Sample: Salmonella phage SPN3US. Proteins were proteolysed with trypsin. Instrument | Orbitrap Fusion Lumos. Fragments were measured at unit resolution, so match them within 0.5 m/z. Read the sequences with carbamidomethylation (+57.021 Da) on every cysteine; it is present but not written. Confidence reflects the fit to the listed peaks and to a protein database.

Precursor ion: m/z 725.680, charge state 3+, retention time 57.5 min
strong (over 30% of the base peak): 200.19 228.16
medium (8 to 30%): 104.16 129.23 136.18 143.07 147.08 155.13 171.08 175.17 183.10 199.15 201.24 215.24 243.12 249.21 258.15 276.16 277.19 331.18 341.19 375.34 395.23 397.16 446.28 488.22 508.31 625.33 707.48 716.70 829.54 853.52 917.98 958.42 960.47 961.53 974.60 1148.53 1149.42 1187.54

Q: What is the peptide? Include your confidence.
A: NLIEDSTSQTQEGM[+15.9949]HLVEK [99%]

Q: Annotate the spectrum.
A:
| m/z | ion |
|---|---|
| 147.08 | y1 +K |
| 276.16 | y2 +E |
| 375.34 | y3 +V |
| 488.22 | y4 +L |
| 625.33 | y5 +H |
| 829.54 | y7 +GM[+15.9949] |
| 958.42 | y8 +E |
| 1187.54 | y10 +TQ |
| 853.52 | y15^2 |
| 917.98 | y16^2 +E |
| 974.60 | y17^2 +I |
| 228.16 | b2 +NL |
| 341.19 | b3 +I |
| 171.08 | b3^2 |
| 258.15 | y2-18 |
| 200.19 | a2 |

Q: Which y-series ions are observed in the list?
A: y1, y2, y3, y4, y5, y7, y8, y10, y15, y16 and y17.

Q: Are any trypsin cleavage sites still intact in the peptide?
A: No missed sites.